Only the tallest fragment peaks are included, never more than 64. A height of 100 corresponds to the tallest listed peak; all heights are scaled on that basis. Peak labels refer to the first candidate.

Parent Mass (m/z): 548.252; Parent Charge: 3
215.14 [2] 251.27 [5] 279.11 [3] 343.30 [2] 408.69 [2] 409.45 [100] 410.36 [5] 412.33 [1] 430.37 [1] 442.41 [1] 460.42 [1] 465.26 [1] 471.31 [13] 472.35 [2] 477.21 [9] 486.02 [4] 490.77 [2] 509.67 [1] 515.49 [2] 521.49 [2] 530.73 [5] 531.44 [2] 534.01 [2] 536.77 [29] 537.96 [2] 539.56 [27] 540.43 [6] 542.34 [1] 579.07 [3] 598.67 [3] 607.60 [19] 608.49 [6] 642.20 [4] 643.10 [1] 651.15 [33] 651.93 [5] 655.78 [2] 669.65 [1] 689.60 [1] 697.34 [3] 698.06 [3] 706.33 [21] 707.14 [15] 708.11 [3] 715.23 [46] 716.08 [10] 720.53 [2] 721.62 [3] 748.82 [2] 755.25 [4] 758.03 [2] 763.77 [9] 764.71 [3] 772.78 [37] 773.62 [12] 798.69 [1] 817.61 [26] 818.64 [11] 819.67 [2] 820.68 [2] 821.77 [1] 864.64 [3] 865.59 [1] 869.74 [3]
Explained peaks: 486.02 -> y7^2; 607.60 -> y9^2; 651.15 -> y10^2; 715.23 -> y11^2; 772.78 -> y12^2; 215.14 -> b2; 763.77 -> y12-H2O^2 or y12-NH3^2
ID: VDQSGWFHSEWHK
How sure: high, 99%
Monoisotopic mass: 1641.7324 Da | Matched intensity: 28% | From protein: 6-phosphogluconate dehydrogenase, decarboxylating (SELMODRAFT_168478, D8R545) | Organism: Selaginella moellendorffii | Precursor neutral mass: 1641.734 Da | Residues whose order the peaks leave open: G5-W6, F7-K13

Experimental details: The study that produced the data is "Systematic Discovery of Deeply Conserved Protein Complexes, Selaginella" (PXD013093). The sample material stems from Selaginella moellendorffii. Experimental condition: run type: fraction series; material: green tissue; extract: native protein extract, size exclusion chromatography; fraction: SEC fraction 20. Cleaved with trypsin. Instrument used: Orbitrap Fusion Lumos. Fragment masses are of low resolution, good to about 0.5 m/z.